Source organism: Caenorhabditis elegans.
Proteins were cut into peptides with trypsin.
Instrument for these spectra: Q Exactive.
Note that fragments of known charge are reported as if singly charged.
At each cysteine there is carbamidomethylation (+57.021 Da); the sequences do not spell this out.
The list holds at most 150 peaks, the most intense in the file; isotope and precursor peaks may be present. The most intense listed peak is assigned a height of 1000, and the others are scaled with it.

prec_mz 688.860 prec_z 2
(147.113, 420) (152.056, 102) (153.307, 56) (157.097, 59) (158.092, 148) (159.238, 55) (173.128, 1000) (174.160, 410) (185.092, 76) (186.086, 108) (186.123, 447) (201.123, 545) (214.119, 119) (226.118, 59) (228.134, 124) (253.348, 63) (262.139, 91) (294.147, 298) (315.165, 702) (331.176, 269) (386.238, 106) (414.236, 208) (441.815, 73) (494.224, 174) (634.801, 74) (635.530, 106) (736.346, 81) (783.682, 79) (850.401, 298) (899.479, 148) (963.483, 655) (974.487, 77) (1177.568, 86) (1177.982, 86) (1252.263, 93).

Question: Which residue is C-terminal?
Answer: Lysine, written K.

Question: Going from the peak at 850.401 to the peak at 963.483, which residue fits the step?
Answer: Spacing 113.082 -> leucine or isoleucine (L/I), residue mass 113.084.

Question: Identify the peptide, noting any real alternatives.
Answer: SLNVLNEIAEM(+15.99)K (99%)

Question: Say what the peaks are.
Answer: a2 (173.128), b3 (315.165), y8 (963.483), b2 (201.123), internal-NV-28 (186.123), y1 (147.113), y2 (294.147), y7 (850.401), b4 (414.236), y4 (494.224), y8-64 (899.479), internal-LN (228.134), internal-NV (214.119), a4 (386.238), y6 (736.346)

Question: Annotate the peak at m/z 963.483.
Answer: The peak at m/z 963.483 is the ion y8, which here means the last 8 residues (LNEIAEMK), charge 1+.